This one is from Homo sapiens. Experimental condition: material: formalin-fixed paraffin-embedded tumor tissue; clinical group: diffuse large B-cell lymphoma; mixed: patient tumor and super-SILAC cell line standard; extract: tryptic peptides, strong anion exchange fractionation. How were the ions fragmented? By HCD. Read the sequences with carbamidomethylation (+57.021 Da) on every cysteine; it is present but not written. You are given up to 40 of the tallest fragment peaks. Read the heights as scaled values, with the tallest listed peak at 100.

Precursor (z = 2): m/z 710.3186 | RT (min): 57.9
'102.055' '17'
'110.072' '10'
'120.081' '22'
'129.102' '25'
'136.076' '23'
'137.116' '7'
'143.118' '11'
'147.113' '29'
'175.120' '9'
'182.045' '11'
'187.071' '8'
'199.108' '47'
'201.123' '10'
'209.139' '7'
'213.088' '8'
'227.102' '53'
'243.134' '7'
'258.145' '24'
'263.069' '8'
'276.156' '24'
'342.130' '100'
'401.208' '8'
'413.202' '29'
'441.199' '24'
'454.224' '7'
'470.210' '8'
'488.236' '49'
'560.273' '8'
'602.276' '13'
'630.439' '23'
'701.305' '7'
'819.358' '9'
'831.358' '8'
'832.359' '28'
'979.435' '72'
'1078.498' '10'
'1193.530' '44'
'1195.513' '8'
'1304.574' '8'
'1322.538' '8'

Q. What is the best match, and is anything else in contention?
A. PEDVFTENPDEK
How sure: 99%
Competing matches: nothing close

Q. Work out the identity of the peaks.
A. 102.055 immonium E, 120.081 immonium F, 129.102 y1-H2O, 147.113 y1, 199.108 a2, 213.088 PD internal, 227.102 b2, 258.145 y2-H2O, 276.156 y2, 342.130 b3, 413.202 a4, 441.199 b4, 488.236 y4, 602.276 y5, 701.305 precursor-H2O^2+, 832.359 y7, 979.435 y8, 1078.498 y9, 1193.530 y10, 1304.574 y11-H2O

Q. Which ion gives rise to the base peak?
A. Ion: b3. m/z: 342.130. Corresponds to the first 3 residues (PED), charge 1+.

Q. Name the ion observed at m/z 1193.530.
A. It is y10 at m/z 1193.530: the last 10 residues (DVFTENPDEK), charge 1+.